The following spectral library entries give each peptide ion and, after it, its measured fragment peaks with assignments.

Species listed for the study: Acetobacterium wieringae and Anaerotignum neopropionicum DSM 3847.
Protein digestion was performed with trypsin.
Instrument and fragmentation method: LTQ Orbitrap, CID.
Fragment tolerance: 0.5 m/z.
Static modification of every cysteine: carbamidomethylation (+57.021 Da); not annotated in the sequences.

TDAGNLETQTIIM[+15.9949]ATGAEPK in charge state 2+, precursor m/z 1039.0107
- 355.22 : 15 y3-H2O
- 373.20 : 8 y3
- 501.28 : 19 y5
- 572.13 : 7 b6
- 602.30 : 17 y6
- 673.41 : 14 y7
- 683.36 : 8 b7-H2O
- 684.33 : 15 b7-NH3
- 728.39 : 10
- 802.32 : 7
- 820.42 : 46 y8
- 821.45 : 8 y8 13C
- 869.66 : 8
- 895.46 : 10 y17++
- 912.46 : 11 b9-H2O
- 913.38 : 7
- 922.19 : 18
- 930.41 : 9 b9
- 931.17 : 16 y18++
- 933.36 : 100 y9
- 934.47 : 22 y9 13C
- 982.81 : 8
- 998.43 : 14
- 1006.90 : 12
- 1007.50 : 15
- 1013.08 : 21
- 1014.42 : 10 b10-NH3
- 1020.90 : 25
- 1021.71 : 23
- 1108.62 : 9
- 1109.52 : 12
- 1126.41 : 26 b11-H2O
- 1127.58 : 12 b11-H2O 13C
- 1144.39 : 17 b11
- 1147.55 : 43 y11
- 1148.64 : 12 y11 13C
- 1202.68 : 7
- 1222.63 : 7
- 1239.57 : 13 b12-H2O
- 1240.53 : 12
- 1257.48 : 25 b12
- 1258.39 : 8 b12 13C
- 1275.54 : 27 y12
- 1358.62 : 7 y13-H2O
- 1376.54 : 71 y13
- 1377.58 : 16 y13 13C
- 1404.56 : 7 b13
- 1487.72 : 19 y14-H2O
- 1505.61 : 43 y14
- 1506.70 : 15 y14 13C
- 1541.73 : 7
- 1558.81 : 10
- 1559.67 : 7
- 1576.58 : 16 b15
- 1618.71 : 13 y15
- 1686.62 : 12 b17-H2O
- 1687.32 : 10
- 1704.60 : 16 b17
- 1705.62 : 13 b17 13C
- 1815.64 : 15 b18-H2O
- 1816.68 : 12
- 1833.11 : 10
- 1833.92 : 57 b18
- 1834.85 : 9 b18 13C
Probability correct: 0.99

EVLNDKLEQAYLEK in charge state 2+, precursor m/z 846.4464
- 343.05 : 2
- 389.32 : 4 y3
- 430.41 : 2
- 454.21 : 2
- 471.20 : 2
- 552.30 : 6 y4
- 553.19 : 4
- 561.45 : 5 y9++
- 571.22 : 3 b5
- 610.21 : 2
- 623.47 : 3 y5
- 643.49 : 2
- 652.25 : 2
- 676.00 : 9 y11++
- 681.29 : 3 b6-H2O
- 699.27 : 2 b6
- 710.06 : 2
- 713.29 : 2
- 723.78 : 5
- 732.46 : 15 y12++
- 733.41 : 2
- 734.30 : 3 y6-NH3
- 751.35 : 6 y6
- 771.28 : 2
- 776.72 : 3
- 780.16 : 2
- 781.97 : 3 y13++
- 788.86 : 5
- 789.62 : 2
- 794.38 : 4 b7-H2O
- 795.14 : 2
- 805.26 : 2
- 810.66 : 3
- 812.40 : 4 b7
- 813.89 : 5
- 819.53 : 3
- 827.97 : 2
- 828.61 : 5
- 829.21 : 12
- 831.33 : 2
- 837.61 : 100 precursor-H2O++
- 862.43 : 3 y7-H2O
- 880.55 : 15 y7
- 923.47 : 3 b8-H2O
- 941.40 : 3 b8
- 971.33 : 2
- 993.04 : 3
- 993.68 : 15 y8
- 1069.61 : 2 b9
- 1075.78 : 2
- 1104.59 : 2 y9-NH3
- 1105.47 : 3
- 1121.62 : 13 y9
- 1122.54 : 2
- 1140.56 : 3 b10
- 1236.59 : 4 y10
- 1237.59 : 2 y10 13C
- 1303.50 : 5 b11
- 1350.67 : 6 y11
- 1399.23 : 2
- 1416.53 : 3
- 1527.58 : 4
- 1528.56 : 4
- 1545.81 : 5
Probability correct: 0.99